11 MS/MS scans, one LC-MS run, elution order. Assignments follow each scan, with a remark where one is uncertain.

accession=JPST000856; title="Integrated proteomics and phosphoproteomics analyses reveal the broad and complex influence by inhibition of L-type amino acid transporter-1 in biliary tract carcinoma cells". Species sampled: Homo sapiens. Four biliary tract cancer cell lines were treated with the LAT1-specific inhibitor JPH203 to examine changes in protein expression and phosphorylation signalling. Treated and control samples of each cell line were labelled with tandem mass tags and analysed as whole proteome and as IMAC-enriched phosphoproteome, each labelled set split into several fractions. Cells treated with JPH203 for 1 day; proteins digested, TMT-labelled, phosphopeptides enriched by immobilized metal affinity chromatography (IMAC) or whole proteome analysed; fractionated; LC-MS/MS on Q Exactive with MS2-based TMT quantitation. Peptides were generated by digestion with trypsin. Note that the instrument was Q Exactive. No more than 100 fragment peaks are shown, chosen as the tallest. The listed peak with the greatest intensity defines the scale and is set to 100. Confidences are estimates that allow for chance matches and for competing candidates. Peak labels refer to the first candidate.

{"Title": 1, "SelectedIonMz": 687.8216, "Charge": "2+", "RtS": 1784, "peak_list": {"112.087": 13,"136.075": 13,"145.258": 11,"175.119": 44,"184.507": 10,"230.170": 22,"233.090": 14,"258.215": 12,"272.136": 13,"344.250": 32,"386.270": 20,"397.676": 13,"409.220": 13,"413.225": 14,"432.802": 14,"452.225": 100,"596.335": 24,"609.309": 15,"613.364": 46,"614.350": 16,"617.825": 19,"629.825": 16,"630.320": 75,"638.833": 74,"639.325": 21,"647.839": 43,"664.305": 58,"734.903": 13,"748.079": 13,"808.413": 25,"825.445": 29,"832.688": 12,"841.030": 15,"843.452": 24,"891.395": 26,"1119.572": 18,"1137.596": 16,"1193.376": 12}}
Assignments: 175.119 is y1, 452.225 is y3, 664.305 is y5, 386.270 is b1, 272.136 is y2-NH3, 891.395 is y8-H3PO4, 613.364 is b4-H3PO4, 825.445 is b6-H3PO4, 413.225 is b6-H3PO4++, 638.833 is parent-H3PO4++, 112.087 is immonium R-NH3, 136.075 is immonium Y, 230.170 is cleaved tag
Plausible peptides:
1. [+229.1629]-RSAS[+79.9663]PDYNR: 95%

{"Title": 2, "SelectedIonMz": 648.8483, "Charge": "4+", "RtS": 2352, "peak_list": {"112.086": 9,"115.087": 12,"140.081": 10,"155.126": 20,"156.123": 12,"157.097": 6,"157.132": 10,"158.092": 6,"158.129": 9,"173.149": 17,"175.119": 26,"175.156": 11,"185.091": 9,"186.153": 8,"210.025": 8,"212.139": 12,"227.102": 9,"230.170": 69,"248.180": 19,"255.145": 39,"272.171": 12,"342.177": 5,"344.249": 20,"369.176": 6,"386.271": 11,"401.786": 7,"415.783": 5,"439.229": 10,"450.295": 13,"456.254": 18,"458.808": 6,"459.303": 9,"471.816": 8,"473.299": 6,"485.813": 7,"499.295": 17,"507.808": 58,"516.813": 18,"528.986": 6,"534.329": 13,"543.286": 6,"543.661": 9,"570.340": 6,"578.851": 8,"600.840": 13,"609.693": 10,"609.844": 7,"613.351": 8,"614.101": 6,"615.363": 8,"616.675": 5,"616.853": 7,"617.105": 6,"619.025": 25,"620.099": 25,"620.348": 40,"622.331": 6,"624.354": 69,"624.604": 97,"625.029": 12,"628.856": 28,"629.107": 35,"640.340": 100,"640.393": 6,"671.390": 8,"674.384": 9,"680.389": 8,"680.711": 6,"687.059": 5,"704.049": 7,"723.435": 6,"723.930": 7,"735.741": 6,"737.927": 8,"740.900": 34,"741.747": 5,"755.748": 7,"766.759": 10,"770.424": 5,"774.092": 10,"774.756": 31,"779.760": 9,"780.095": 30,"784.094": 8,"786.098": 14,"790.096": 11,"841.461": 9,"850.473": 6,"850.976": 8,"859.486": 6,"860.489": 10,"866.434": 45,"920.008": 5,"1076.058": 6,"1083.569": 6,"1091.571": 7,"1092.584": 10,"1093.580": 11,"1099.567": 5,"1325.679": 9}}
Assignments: 175.119 is y1, 272.171 is y2, 456.254 is y4, 543.286 is y5, 640.340 is y6, 866.434 is y8, 740.900 is y12++, 386.271 is b1, 473.299 is b2, 415.783 is b3++, 158.092 is y1-NH3, 255.145 is y2-NH3, 342.177 is y3-NH3, 439.229 is y4-NH3, 622.331 is y6-H2O, 450.295 is b4-H3PO4++, 507.808 is b5-H3PO4++, 600.840 is b7-H3PO4++, 624.354 is parent-H3PO4++++, 369.176 is PSPS internal, 615.363 is GEAK[+229.1629] internal, 112.086 is immonium R-NH3, 230.170 is cleaved tag, 624.604 is parent-H3PO4++++ isotope
Plausible peptides:
1. [+229.1629]-RSK[+229.1629]S[+79.9663]DGEAK[+229.1629]PEPSPSPR: 95%

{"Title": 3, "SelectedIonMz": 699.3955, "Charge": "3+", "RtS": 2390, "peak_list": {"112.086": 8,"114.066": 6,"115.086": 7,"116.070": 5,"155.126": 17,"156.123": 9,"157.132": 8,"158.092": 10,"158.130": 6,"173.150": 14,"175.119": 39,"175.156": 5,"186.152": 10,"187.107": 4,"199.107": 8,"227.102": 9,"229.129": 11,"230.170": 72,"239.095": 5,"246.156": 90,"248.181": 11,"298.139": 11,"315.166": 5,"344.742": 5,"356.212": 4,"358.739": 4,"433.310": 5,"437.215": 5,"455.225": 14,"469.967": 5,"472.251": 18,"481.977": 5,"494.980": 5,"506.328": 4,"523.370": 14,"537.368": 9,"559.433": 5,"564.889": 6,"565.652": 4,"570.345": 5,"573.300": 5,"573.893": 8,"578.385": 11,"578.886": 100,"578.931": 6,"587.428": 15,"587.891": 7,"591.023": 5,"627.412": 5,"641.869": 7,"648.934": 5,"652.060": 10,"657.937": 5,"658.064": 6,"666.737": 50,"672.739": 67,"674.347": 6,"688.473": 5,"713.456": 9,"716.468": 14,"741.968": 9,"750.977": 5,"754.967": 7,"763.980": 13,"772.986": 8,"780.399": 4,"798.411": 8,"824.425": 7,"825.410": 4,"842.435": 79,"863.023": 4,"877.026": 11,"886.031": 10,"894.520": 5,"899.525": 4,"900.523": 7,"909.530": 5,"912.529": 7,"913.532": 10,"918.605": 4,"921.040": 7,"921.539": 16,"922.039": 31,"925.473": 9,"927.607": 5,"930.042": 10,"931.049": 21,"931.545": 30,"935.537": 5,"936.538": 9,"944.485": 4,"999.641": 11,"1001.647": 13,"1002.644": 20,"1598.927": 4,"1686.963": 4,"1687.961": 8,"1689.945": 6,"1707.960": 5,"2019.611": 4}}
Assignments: 175.119 is y1, 246.156 is y2, 472.251 is y4, 573.300 is y5, 674.347 is y6, 842.435 is y8, 587.428 is b1, 716.468 is b2, 358.739 is b2++, 537.368 is b3++, 158.092 is y1-NH3, 229.129 is y2-NH3, 455.225 is y4-NH3, 824.425 is y8-H2O, 825.410 is y8-NH3, 925.473 is y9-H3PO4, 641.869 is y10-H3PO4++, 578.886 is b4-H3PO4++, 627.412 is b5-H3PO4++, 713.456 is b7-H3PO4++, 763.980 is b8-H3PO4++, 877.026 is b10-H3PO4++, 559.433 is a1, 688.473 is a2, 666.737 is parent-H3PO4+++, 199.107 is TP internal, 227.102 is PE internal, 298.139 is PEA internal, 112.086 is immonium R-NH3, 230.170 is cleaved tag
Plausible peptides:
1. [+229.1629]-K[+229.1629]EK[+229.1629]T[+79.9663]PATTPEAR: 99%

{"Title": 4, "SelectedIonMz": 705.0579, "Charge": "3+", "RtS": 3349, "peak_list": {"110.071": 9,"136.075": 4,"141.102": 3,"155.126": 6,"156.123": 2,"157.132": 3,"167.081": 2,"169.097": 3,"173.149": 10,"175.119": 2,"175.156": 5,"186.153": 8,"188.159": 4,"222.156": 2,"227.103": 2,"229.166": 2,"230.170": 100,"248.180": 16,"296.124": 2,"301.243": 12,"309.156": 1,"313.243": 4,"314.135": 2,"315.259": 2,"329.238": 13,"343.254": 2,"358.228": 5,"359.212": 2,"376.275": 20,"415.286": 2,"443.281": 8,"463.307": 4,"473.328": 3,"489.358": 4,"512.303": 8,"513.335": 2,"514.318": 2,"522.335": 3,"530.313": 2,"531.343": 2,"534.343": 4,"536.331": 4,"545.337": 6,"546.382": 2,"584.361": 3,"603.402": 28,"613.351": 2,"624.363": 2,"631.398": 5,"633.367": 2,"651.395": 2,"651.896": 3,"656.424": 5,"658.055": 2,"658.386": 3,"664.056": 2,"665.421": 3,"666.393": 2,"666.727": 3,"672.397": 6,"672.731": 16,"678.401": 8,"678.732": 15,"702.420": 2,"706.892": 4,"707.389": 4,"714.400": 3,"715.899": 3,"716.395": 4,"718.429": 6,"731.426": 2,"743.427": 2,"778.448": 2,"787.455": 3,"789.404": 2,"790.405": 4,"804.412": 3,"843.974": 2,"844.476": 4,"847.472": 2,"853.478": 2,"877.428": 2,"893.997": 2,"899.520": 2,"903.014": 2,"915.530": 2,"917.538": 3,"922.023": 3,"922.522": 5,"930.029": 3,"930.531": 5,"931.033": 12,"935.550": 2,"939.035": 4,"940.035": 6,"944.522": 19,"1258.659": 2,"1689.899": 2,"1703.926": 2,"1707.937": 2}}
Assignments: 376.275 is y1, 489.358 is y2, 546.382 is y3, 603.402 is y4, 718.429 is y5, 847.472 is y6, 944.522 is y7, 651.395 is y8++, 329.238 is b1, 443.281 is b2, 530.313 is b3, 843.974 is y12-H3PO4++, 512.303 is b3-H2O, 613.351 is b4-H3PO4, 714.400 is b5-H3PO4, 536.331 is b6-H3PO4++, 706.892 is b9-H3PO4++, 301.243 is a1, 415.286 is a2, 672.397 is parent-H3PO4+++, 584.361 is K[+229.1629]PE internal, 230.170 is cleaved tag, 707.389 is b9-H3PO4++ isotope, 844.476 is y12-H3PO4++ isotope
Plausible peptides:
1. [+229.1629]-VNST[+79.9663]TK[+229.1629]PEDGGLK[+229.1629]: 50%
2. [+229.1629]-VNSTT[+79.9663]K[+229.1629]PEDGGLK[+229.1629]: 35%
3. [+229.1629]-VNS[+79.9663]TTK[+229.1629]PEDGGLK[+229.1629]: 10%
These differ only in where the modification sits.

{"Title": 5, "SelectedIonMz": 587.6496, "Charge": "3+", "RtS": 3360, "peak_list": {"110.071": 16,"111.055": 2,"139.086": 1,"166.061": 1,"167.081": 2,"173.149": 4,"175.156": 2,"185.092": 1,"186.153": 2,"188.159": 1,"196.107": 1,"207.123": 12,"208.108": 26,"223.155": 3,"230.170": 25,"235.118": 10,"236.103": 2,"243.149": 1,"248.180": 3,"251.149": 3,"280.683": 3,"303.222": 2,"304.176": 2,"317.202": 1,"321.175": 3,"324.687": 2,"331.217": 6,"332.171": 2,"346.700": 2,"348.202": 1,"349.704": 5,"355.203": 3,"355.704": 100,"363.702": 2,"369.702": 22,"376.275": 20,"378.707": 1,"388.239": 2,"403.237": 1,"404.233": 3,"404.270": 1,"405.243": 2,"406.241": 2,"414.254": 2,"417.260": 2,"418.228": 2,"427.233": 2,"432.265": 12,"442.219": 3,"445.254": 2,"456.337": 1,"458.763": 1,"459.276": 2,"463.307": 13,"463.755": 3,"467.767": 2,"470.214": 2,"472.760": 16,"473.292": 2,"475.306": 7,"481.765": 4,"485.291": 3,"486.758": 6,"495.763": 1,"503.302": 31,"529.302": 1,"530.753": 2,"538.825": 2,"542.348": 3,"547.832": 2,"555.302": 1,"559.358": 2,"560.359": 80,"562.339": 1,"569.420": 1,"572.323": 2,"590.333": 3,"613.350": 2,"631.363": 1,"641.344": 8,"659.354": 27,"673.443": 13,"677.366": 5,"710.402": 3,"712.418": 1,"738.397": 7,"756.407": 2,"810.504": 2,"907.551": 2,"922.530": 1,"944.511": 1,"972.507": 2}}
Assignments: 376.275 is y1, 463.307 is y2, 560.359 is y3, 280.683 is y3++, 673.443 is y4, 810.504 is y5, 907.551 is y6, 331.217 is b1, 432.265 is b2, 503.302 is b3, 590.333 is b4, 223.155 is y2-H2O++, 542.348 is y3-H2O, 414.254 is b2-H2O, 485.291 is b3-H2O, 572.323 is b4-H2O, 659.354 is b5-H3PO4, 756.407 is b6-H3PO4, 495.763 is b8-H3PO4++, 303.222 is a1, 404.270 is a2, 475.306 is a3, 562.339 is a4, 167.081 is PS-H2O internal, 185.092 is PS internal, 207.123 is PH-CO internal, 235.118 is PH internal, 251.149 is HL internal, 332.171 is PPH internal, 348.202 is PHL internal, 445.254 is PPHL internal, 110.071 is immonium H, 230.170 is cleaved tag
Plausible peptides:
1. [+229.1629]-TTASS[+79.9663]PPHLPSK[+229.1629]: 98%

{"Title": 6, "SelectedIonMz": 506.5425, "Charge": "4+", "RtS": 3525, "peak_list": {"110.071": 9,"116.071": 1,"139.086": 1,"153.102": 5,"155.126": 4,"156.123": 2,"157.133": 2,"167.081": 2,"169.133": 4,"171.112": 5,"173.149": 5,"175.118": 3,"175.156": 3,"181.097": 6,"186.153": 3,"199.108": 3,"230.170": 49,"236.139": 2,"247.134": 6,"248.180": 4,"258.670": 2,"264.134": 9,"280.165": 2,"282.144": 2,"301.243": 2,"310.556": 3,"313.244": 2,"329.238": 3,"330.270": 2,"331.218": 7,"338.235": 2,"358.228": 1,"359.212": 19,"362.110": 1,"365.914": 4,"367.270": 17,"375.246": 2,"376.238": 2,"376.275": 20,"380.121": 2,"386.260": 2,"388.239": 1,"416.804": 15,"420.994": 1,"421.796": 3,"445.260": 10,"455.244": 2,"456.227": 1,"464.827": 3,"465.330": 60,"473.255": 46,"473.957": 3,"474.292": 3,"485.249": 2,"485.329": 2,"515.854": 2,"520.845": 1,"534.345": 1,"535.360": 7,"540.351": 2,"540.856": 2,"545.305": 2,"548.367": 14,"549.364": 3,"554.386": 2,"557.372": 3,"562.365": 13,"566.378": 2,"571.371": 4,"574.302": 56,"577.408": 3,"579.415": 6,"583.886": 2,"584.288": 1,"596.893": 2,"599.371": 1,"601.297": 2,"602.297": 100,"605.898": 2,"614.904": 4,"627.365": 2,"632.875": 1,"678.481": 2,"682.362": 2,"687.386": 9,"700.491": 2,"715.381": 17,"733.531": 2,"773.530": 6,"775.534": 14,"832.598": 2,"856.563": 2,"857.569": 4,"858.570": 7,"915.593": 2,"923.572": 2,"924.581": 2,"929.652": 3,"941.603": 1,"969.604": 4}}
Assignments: 376.275 is y1, 733.531 is y2, 367.270 is y2++, 832.598 is y3, 416.804 is y3++, 929.652 is y4, 465.330 is y4++, 310.556 is y4+++, 515.854 is y5++, 359.212 is b1, 473.255 is b2, 602.297 is b3, 715.381 is b4, 557.372 is y6-H3PO4++, 605.898 is y7-H3PO4++, 455.244 is b2-H2O, 456.227 is b2-NH3, 584.288 is b3-H2O, 331.218 is a1, 445.260 is a2, 574.302 is a3, 687.386 is a4, 171.112 is TP-CO internal, 181.097 is TP-H2O internal, 199.108 is TP internal, 362.110 is PT[+79.9663]T-H2O internal, 380.121 is PT[+79.9663]T internal, 554.386 is PVK[+229.1629] internal, 230.170 is cleaved tag
Plausible peptides:
1. [+229.1629]-ENELPT[+79.9663]TPVK[+229.1629]K[+229.1629]: 75%
2. [+229.1629]-ENELPTT[+79.9663]PVK[+229.1629]K[+229.1629]: 20%
These differ only in where the modification sits.

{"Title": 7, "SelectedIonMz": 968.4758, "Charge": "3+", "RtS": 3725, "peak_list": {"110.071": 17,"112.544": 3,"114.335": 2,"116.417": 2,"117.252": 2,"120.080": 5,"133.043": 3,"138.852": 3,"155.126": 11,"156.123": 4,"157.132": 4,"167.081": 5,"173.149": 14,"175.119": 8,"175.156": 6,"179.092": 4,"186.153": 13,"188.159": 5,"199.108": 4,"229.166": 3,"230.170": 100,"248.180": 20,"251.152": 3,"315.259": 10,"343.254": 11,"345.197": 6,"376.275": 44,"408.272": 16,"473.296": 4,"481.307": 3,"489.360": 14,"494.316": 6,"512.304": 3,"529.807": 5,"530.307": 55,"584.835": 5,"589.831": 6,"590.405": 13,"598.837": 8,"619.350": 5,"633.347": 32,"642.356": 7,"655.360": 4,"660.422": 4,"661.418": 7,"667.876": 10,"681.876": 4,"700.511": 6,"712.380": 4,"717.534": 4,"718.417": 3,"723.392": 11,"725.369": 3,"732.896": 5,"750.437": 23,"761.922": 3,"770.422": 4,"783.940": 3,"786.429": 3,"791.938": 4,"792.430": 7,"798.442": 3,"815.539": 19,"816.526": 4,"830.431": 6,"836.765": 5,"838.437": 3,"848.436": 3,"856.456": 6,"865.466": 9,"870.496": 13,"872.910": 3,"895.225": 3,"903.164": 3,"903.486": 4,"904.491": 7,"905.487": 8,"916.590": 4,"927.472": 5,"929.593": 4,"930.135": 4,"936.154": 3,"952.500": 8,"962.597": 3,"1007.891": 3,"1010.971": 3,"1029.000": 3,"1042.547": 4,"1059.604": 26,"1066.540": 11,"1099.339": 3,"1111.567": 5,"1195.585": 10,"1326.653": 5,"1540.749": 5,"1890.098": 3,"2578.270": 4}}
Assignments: 376.275 is y1, 489.360 is y2, 590.405 is y3, 750.437 is y4, 865.466 is y5, 952.500 is y6, 1066.540 is y7, 1195.585 is y8, 1540.749 is y11, 343.254 is b1, 700.511 is b2, 815.539 is b3, 408.272 is b3++, 1059.604 is b5, 530.307 is b5++, 598.837 is b6++, 848.436 is y5-NH3, 589.831 is b6-H2O++, 633.347 is b7-H3PO4++, 681.876 is b8-H3PO4++, 927.472 is b12-H3PO4++, 1010.971 is b13-H2O++, 315.259 is a1, 199.108 is PT internal, 110.071 is immonium H, 120.080 is immonium F, 133.043 is immonium C(cam), 230.170 is cleaved tag
Plausible peptides:
1. [+229.1629]-IK[+229.1629]DEDHS[+79.9663]PTFENSDC[+57.0215]TLK[+229.1629]: 99%

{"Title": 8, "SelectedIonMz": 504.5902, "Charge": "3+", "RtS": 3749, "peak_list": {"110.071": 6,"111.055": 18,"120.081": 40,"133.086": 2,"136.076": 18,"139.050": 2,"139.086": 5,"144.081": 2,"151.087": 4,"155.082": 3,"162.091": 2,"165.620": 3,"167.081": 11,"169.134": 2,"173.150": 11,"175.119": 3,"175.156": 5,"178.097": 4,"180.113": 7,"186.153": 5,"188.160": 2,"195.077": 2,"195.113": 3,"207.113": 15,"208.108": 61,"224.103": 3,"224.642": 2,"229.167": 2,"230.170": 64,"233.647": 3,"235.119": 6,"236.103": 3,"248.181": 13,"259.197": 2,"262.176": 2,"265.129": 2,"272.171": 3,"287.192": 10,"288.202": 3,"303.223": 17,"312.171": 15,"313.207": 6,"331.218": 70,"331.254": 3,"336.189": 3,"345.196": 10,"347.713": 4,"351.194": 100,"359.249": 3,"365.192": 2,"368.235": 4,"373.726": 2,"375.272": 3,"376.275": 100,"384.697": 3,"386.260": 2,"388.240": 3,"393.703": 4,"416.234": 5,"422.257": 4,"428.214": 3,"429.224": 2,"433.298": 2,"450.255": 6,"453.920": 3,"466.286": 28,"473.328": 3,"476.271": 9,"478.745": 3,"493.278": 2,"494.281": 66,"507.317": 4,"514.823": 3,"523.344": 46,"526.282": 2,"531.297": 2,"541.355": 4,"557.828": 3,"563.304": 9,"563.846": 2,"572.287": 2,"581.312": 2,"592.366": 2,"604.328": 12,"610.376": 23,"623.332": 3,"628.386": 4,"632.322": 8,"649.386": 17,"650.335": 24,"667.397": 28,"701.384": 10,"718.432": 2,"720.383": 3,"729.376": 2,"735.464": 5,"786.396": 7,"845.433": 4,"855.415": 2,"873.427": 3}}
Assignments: 376.275 is y1, 523.344 is y2, 262.176 is y2++, 610.376 is y3, 667.397 is y4, 331.218 is b1, 494.281 is b2, 581.312 is b3, 359.249 is y1-NH3, 592.366 is y3-H2O, 649.386 is y4-H2O, 373.726 is y5-H2O++, 476.271 is b2-H2O, 563.304 is b3-H2O, 650.335 is b4-H3PO4, 303.223 is a1, 466.286 is a2, 155.082 is PG internal, 120.081 is immonium F, 136.076 is immonium Y, 230.170 is cleaved tag
Plausible peptides:
1. [+229.1629]-TYSS[+79.9663]PGSFK[+229.1629]: 98%

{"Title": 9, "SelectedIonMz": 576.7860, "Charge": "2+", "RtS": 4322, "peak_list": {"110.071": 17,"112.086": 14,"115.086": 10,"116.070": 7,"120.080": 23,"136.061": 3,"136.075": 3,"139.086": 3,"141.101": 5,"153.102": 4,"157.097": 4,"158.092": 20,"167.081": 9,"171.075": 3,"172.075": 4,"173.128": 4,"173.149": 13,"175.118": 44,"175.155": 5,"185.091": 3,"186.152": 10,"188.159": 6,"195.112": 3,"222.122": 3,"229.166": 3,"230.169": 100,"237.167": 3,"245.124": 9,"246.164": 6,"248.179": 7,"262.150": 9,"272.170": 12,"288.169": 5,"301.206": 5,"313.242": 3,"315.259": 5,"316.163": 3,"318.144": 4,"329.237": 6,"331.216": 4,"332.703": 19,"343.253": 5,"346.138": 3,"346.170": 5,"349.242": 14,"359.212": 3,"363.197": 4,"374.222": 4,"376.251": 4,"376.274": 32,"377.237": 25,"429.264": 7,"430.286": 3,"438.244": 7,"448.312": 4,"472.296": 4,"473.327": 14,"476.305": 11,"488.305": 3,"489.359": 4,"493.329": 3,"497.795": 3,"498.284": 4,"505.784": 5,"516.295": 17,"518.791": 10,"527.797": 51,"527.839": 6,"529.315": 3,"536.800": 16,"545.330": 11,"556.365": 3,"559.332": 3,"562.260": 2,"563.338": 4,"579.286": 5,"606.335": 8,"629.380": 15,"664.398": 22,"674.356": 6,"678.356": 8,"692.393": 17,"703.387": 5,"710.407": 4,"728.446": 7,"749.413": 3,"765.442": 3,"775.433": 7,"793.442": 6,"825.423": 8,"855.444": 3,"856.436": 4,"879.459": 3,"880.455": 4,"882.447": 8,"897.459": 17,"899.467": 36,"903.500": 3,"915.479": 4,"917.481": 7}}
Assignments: 175.118 is y1, 262.150 is y2, 363.197 is y3, 377.237 is b1, 476.305 is b2, 158.092 is y1-NH3, 245.124 is y2-NH3, 346.170 is y3-NH3, 579.286 is y5-H3PO4, 678.356 is y6-H3PO4, 545.330 is b3-H3PO4, 692.393 is b4-H3PO4, 793.442 is b5-H3PO4, 349.242 is a1, 448.312 is a2, 527.797 is parent-H3PO4++, 112.086 is immonium R-NH3, 120.080 is immonium F, 230.169 is cleaved tag
Plausible peptides:
1. [+229.1629]-FVS[+79.9663]FTSR: 95%

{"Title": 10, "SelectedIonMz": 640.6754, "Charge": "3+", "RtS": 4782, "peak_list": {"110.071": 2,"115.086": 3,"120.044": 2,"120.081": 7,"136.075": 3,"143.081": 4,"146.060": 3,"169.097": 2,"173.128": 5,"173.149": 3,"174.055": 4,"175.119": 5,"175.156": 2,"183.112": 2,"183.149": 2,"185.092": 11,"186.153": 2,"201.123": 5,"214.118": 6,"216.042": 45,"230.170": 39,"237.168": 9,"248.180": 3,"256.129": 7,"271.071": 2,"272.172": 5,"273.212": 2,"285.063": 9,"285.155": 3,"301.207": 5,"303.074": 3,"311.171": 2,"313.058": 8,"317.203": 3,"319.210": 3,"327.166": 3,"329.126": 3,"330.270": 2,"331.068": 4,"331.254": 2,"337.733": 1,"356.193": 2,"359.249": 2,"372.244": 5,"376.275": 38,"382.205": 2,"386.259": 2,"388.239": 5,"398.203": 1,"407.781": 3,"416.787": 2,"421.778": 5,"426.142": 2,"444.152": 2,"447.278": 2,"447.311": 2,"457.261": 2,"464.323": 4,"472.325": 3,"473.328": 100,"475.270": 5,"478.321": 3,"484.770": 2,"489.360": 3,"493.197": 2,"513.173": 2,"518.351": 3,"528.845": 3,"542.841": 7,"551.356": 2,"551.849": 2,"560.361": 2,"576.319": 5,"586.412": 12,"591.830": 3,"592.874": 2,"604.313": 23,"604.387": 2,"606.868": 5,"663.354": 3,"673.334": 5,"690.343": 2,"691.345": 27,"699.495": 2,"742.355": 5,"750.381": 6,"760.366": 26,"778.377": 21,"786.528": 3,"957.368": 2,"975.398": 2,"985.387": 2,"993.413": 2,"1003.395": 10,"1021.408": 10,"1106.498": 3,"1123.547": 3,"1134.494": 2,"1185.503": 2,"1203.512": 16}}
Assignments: 376.275 is y1, 473.328 is y2, 237.168 is y2++, 586.412 is y3, 699.495 is y4, 786.528 is y5, 301.207 is b1, 388.239 is b2, 475.270 is b3, 604.313 is b4, 691.345 is b5, 778.377 is b6, 1021.408 is b7, 1134.494 is b8, 359.249 is y1-NH3, 457.261 is b3-H2O, 673.334 is b5-H2O, 760.366 is b6-H2O, 1003.395 is b7-H2O, 1203.512 is b9-H2O, 273.212 is a1, 447.278 is a3, 576.319 is a4, 663.354 is a5, 750.381 is a6, 993.413 is a7, 1106.498 is a8, 173.128 is LS-CO internal, 183.112 is LS-H2O internal, 201.123 is LS internal, 303.074 is SY[+79.9663]-CO internal, 313.058 is SY[+79.9663]-H2O internal, 331.068 is SY[+79.9663] internal, 426.142 is SY[+79.9663]L-H2O internal, 444.152 is SY[+79.9663]L internal, 136.075 is immonium Y, 216.042 is immonium Y(ph), 230.170 is cleaved tag
Plausible peptides:
1. [+229.1629]-ASSESSY[+79.9663]LSILPK[+229.1629]: 98%

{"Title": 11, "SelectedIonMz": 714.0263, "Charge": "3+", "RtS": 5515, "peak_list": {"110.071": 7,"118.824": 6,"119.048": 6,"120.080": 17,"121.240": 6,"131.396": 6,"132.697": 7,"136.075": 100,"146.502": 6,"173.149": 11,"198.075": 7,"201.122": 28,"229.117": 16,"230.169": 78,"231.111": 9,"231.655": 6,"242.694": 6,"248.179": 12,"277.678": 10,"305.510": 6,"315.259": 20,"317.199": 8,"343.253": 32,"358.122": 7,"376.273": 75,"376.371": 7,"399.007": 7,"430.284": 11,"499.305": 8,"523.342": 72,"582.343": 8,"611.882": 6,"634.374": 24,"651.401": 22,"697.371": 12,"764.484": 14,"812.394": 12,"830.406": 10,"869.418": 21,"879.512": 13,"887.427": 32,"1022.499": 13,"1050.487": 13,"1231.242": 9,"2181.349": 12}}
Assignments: 376.273 is y1, 523.342 is y2, 651.401 is y3, 764.484 is y4, 879.512 is y5, 343.253 is b1, 430.284 is b2, 634.374 is y3-NH3, 499.305 is b3-H3PO4, 830.406 is b6-H3PO4, 887.427 is b7-H3PO4, 1050.487 is b8-H3PO4, 315.259 is a1, 201.122 is ID-CO internal, 229.117 is ID internal, 120.080 is immonium F, 136.075 is immonium Y, 230.169 is cleaved tag
Plausible peptides:
1. [+229.1629]-LSS[+79.9663]TDDGYIDLQFK[+229.1629]: 70%
2. [+229.1629]-LSST[+79.9663]DDGYIDLQFK[+229.1629]: 25%
These differ only in where the modification sits.